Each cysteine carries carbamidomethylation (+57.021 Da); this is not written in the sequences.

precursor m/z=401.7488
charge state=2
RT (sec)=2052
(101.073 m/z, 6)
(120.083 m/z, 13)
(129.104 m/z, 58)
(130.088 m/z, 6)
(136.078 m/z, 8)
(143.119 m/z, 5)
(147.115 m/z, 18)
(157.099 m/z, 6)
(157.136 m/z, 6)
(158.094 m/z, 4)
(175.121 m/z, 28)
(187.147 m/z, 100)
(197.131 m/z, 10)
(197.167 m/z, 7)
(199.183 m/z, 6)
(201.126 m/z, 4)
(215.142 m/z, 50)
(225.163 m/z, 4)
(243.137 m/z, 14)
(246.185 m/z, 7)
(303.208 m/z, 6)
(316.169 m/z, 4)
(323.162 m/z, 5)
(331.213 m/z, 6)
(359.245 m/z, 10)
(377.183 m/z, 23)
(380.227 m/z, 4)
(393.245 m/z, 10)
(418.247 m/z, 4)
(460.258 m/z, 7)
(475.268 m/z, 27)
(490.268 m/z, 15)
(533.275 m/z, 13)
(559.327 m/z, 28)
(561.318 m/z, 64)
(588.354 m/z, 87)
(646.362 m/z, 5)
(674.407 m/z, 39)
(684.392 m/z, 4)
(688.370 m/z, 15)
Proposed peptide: TIISNVR, probability 0.80
Peaks accounted for:
mz,ion
187.147,a2
588.354,y5
215.142,b2
175.121,y1
475.268,y4
197.131,b2-H2O
684.392,y6-NH3
158.094,y1-NH3

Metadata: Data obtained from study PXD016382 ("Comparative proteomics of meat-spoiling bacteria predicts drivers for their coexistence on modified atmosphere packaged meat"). Recorded for this sample: material: bacterial cells; medium: meat simulation medium; time: exponential growth phase. Peptides were produced with trypsin as the protease. MS instrument: Q Exactive HF-X | fragmentation: HCD.